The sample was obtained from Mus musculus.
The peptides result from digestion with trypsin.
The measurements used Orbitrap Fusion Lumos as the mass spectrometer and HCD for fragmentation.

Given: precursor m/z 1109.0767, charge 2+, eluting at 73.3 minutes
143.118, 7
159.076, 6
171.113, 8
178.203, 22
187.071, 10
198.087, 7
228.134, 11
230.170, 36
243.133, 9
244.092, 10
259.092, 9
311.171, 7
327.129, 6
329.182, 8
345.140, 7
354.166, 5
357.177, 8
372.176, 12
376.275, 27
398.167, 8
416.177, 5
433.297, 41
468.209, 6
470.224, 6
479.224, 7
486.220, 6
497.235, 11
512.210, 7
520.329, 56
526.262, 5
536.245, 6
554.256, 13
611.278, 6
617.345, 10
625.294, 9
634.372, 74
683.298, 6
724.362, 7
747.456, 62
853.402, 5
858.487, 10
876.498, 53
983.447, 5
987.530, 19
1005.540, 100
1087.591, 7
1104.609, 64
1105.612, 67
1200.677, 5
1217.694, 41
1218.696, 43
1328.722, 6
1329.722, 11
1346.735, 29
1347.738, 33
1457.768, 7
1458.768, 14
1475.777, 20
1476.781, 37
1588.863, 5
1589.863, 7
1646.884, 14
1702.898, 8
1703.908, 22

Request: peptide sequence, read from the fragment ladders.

Charge 2+ and m/z 1109.0767 put the neutral mass of the precursor at 2216.139 Da.

Take water plus a proton (19.018) as the start and read the y series from the C-terminus:
y1 376.275: +357.257 = K(+229.16)
y2 433.297: +57.022 = G
y3 520.329: +87.032 = S
y4 634.372: +114.043 = N
y5 747.456: +113.084 = L/I
y6 876.498: +129.042 = E
y7 1005.540: +129.042 = E
y8 1104.609: +99.069 = V
y9 1217.694: +113.085 = L/I
y10 1346.735: +129.041 = E
y11 1475.777: +129.042 = E
y12 1588.863: +113.086 = L/I
y? 1702.898: +114.035 = perhaps N, or G + G
Beyond the last y ion, up to the whole peptide (MH+): 514.25 = residues not identified by this step

The b ions, taken from the N-terminus, build up from a proton (1.007):
b2 171.113: +170.106 = a gap that may be A + V, or G + L/I (this step gives no order)
b3 228.134: +57.021 = G
b4 329.182: +101.048 = T

b 329.182 plus y 1702.898 differs from the neutral mass plus two protons by 186.07 = a gap that may be W, or A + D, or E + G (this step gives no order)

Reading, N- to C-terminus: <170.106>GT<186.07><114.035>LEELVEELNSGK[TMT6plex] (unresolved stretches are given as masses). I and L are not distinguished.

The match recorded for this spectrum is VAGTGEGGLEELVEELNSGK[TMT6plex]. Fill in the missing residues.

170.106 = VA (calculated 170.106)
186.07 = GE (calculated 186.064)
114.035 = GG (calculated 114.043)
Whole peptide: calculated 2216.138 Da, measured 2216.139.

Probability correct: 99%
Assigned peaks: 376.275 [y1], 433.297 [y2], 520.329 [y3], 634.372 [y4], 747.456 [y5], 876.498 [y6], 1005.540 [y7], 1104.609 [y8], 1217.694 [y9], 1346.735 [y10], 1475.777 [y11], 1588.863 [y12], 1702.898 [y14], 171.113 [b2], 228.134 [b3], 329.182 [b4], 617.345 [y4-NH3], 858.487 [y6-H2O], 987.530 [y7-H2O], 1087.591 [y8-NH3], 1200.677 [y9-NH3], 1328.722 [y10-H2O], 1457.768 [y11-H2O], 311.171 [b4-H2O], 497.235 [b6-H2O], 554.256 [b7-H2O], 611.278 [b8-H2O], 724.362 [b9-H2O], 853.402 [b10-H2O], 143.118 [a2], 159.076 [internal GT], 187.071 [internal GE], 243.133 [internal LE], 244.092 [internal GEG], 259.092 [internal EE], 345.140 [internal GTGE], 354.166 [internal LEE-H2O], 357.177 [internal ELN], 372.176 [internal LEE], 486.220 [internal EELN], 230.170 [intact tag], 1105.612 [y8 iso1], 1218.696 [y9 iso1], 1347.738 [y10 iso1], 1589.863 [y12 iso1]